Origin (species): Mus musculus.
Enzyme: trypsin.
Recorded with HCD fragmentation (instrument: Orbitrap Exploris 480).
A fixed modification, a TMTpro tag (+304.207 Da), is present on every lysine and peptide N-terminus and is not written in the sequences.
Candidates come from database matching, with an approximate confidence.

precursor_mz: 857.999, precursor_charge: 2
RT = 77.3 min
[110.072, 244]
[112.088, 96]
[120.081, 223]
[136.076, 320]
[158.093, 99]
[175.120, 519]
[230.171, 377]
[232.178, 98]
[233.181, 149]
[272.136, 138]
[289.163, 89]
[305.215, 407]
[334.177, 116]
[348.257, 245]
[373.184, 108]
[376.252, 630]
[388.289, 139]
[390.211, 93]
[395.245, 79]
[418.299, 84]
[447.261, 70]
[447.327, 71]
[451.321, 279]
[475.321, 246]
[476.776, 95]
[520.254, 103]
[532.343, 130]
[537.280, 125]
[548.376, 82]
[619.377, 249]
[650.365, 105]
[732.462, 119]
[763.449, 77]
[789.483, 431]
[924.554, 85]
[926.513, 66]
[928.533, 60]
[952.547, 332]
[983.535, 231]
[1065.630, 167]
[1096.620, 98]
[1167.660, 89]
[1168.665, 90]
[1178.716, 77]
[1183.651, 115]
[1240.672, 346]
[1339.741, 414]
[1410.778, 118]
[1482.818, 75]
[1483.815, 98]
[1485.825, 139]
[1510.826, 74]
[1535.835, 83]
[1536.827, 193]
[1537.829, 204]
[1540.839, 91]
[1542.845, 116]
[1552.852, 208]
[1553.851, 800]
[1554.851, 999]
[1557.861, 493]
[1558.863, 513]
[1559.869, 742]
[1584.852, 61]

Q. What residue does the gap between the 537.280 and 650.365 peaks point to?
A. The match is leucine or isoleucine (L/I): gap 113.085, residue mass 113.084.

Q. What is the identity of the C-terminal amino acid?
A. R = arginine.

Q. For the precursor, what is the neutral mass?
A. 1713.983 Da. Working: subtract the proton mass 1.00728 from the m/z, then multiply by 2.

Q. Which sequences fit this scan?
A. {"AVGSIGYLLFTNR": "99%"}

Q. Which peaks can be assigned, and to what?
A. 112.088 [Imm-R-NH3] | 120.081 [Imm-F] | 136.076 [Imm-Y] | 158.093 [y1-NH3] | 175.120 [y1] | 272.136 [y2-NH3] | 289.163 [y2] | 305.215 [tag ion] | 334.177 [int. IGY] | 348.257 [a1] | 373.184 [y3-NH3] | 376.252 [b1] | 390.211 [y3] | 447.261 [int. IGYL] | 447.327 [a2] | 475.321 [b2] | 520.254 [y4-NH3] | 532.343 [b3] | 537.280 [y4] | 619.377 [b4] | 650.365 [y5] | 732.462 [b5] | 763.449 [y6] | 789.483 [b6] | 924.554 [a7] | 926.513 [y7] | 952.547 [b7] | 983.535 [y8] | 1065.630 [b8] | 1096.620 [y9] | 1178.716 [b9] | 1183.651 [y10] | 1240.672 [y11] | 1339.741 [y12]

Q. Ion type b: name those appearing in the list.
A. b1, b2, b3, b4, b5, b6, b7, b8 and b9.

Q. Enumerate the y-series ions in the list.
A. y1, y2, y3, y4, y5, y6, y7, y8, y9, y10, y11 and y12.

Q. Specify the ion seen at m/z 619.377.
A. m/z 619.377 is labelled b4, which refers to the first 4 residues (AVGS), charge 1+.